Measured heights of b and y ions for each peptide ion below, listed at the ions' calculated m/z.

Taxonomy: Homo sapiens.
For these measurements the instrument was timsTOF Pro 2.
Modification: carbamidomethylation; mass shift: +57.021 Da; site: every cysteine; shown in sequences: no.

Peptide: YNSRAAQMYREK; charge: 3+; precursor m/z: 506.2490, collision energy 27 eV
1. 521.247 ... 50 b4
2. 595.320 ... 11 y4
3. 620.317 ... 45 y10 2+
4. 677.338 ... 100 y11 2+
5. 726.360 ... 29 y5
6. 791.379 ... 45 b7
7. 854.419 ... 40 y6
8. 925.456 ... 26 y7

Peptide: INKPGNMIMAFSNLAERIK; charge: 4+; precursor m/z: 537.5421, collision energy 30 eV
1. 416.298 ... 42 y3
2. 465.772 ... 100 y8 2+
3. 545.341 ... 33 y4
4. 574.825 ... 77 y10 2+
5. 616.378 ... 37 y5
6. 624.346 ... 81 b6
7. 640.345 ... 48 y11 2+
8. 696.887 ... 6 y12 2+
9. 729.462 ... 14 y6
10. 755.387 ... 58 b7
11. 930.537 ... 42 y8

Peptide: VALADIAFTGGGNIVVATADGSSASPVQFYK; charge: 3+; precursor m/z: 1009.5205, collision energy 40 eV
1. 284.197 ... 100 b3
2. 959.520 ... 54 b10
3. 1006.010 ... 96 y20 2+
4. 1034.521 ... 78 y21 2+
5. 1170.579 ... 51 y11
6. 1222.608 ... 62 y25 2+
7. 1279.150 ... 52 y26 2+
8. 1372.182 ... 48 y28 2+
9. 1428.724 ... 74 y29 2+

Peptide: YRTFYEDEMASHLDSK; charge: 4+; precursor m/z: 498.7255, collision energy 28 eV
1. 234.145 ... 47 y2
2. 379.196 ... 100 y7 2+
3. 421.219 ... 55 b3
4. 462.256 ... 41 y4
5. 566.751 ... 41 y10 2+
6. 568.288 ... 50 b4
7. 599.315 ... 46 y5
8. 631.272 ... 46 y11 2+
9. 686.347 ... 33 y6
10. 712.804 ... 54 y12 2+
11. 731.351 ... 67 b5
12. 757.384 ... 61 y7
13. 860.394 ... 24 b6
14. 888.424 ... 5 y8
15. 975.421 ... 17 b7
16. 1132.494 ... 31 y10
17. 1261.536 ... 43 y11

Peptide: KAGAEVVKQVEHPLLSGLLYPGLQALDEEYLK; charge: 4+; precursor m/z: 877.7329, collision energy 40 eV
1. 257.161 ... 80 b3
2. 423.260 ... 31 y3
3. 554.780 ... 55 y9 2+
4. 611.322 ... 40 y10 2+
5. 639.832 ... 58 y11 2+
6. 688.359 ... 83 y12 2+
7. 769.891 ... 100 y13 2+
8. 796.372 ... 52 y6
9. 800.464 ... 65 b15 2+
10. 872.491 ... 72 b17 2+
11. 909.456 ... 11 y7
12. 929.033 ... 59 b18 2+
13. 985.575 ... 40 b19 2+
14. 1011.543 ... 30 y18 2+
15. 1067.107 ... 73 b20 2+
16. 1068.085 ... 16 y19 2+
17. 1108.552 ... 45 y9
18. 1144.144 ... 42 b22 2+
19. 1221.636 ... 21 y10
20. 1264.715 ... 45 b24 2+
21. 1278.658 ... 35 y11
22. 1300.234 ... 57 b25 2+
23. 1375.710 ... 35 y12
24. 1478.811 ... 19 b28 2+
25. 1686.954 ... 42 b16